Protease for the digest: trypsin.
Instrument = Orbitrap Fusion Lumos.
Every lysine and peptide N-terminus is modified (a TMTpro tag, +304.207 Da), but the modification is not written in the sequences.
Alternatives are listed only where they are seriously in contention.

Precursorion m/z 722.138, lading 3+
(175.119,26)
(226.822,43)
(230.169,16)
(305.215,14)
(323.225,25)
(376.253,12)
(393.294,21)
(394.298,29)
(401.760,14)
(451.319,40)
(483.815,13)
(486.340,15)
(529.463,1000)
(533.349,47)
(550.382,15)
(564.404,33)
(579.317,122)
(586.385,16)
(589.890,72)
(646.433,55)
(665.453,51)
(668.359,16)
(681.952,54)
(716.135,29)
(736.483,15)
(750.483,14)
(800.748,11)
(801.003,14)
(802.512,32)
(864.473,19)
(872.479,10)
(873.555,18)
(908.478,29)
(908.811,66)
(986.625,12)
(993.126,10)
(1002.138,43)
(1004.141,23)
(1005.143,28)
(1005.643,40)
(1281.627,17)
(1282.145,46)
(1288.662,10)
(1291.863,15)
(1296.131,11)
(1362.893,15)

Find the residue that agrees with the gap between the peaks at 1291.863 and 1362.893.
Difference 71.030, in line with alanine (A) (residue mass 71.037).

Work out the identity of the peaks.
451.319 y1 +K | 564.404 y2 +I | 665.453 y3 +T | 802.512 y4 +H | 401.760 y4++ | 873.555 y5 +A | 986.625 y6 +L | 483.815 b4++ | 533.349 b5++ +V | 589.890 b6++ +I | 1291.863 b7 +L | 646.433 b7++ | 1362.893 b8 +A | 681.952 b8++ | 750.483 b9++ +H | 801.003 b10++ +T | 716.135 parent-H2O+++ | 305.215 tag ion

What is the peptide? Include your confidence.
GKATVILAHTIK
Certainty: near certain, 99%
Also possible: -

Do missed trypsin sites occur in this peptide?
After K2; 1 in total.